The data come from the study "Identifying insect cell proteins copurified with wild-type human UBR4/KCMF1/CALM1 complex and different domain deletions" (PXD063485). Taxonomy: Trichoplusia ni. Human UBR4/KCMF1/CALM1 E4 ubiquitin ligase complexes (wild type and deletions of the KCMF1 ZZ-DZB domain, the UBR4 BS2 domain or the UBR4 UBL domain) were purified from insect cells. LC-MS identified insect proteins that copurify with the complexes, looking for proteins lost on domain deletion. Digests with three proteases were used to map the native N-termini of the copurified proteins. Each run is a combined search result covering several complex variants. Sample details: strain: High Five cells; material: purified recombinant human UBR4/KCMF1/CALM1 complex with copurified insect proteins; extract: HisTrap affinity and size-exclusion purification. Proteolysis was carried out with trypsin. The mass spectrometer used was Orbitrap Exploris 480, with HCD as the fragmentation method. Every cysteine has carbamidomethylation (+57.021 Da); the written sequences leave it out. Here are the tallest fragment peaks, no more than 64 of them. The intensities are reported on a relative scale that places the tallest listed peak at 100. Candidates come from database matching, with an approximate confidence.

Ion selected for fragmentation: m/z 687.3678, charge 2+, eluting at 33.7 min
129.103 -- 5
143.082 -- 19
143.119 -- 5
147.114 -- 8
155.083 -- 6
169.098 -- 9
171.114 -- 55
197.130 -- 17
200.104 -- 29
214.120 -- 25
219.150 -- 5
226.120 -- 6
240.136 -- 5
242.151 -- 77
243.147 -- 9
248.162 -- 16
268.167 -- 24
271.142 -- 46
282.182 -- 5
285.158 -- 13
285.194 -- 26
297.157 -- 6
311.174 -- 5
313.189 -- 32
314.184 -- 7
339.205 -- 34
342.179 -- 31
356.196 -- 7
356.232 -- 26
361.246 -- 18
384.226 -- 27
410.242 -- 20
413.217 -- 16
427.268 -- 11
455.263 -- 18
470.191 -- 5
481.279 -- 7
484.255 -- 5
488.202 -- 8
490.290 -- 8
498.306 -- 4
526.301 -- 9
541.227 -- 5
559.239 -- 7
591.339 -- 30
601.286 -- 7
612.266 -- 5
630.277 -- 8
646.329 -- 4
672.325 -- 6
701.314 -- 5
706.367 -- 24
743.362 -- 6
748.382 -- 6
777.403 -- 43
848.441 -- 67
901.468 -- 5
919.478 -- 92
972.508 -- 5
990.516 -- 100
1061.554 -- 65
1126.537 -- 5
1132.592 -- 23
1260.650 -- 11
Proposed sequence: LGAAAAAAADTELTK
Estimated confidence: 99%
Monoisotopic mass: 1372.7198 Da; Share of listed intensity explained: 76%; Bond coverage: 14 of 14; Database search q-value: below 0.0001; Organism: Trichoplusia ni
Ions assigned: [(147.114, "y1"), (248.162, "y2"), (361.246, "y3"), (490.290, "y4"), (591.339, "y5"), (706.367, "y6"), (777.403, "y7"), (848.441, "y8"), (919.478, "y9"), (990.516, "y10"), (1061.554, "y11"), (1132.592, "y12"), (1260.650, "y14"), (171.114, "b2"), (242.151, "b3"), (313.189, "b4"), (384.226, "b5"), (455.263, "b6"), (526.301, "b7"), (129.103, "y1-18"), (901.468, "y9-18"), (972.508, "y10-18"), (143.119, "a2"), (285.194, "a4"), (356.232, "a5"), (427.268, "a6"), (498.306, "a7"), (143.082, "int(AA)"), (200.104, "int(GAA)"), (214.120, "int(AAA)"), (271.142, "int(GAAA)"), (285.158, "int(AAAA)")]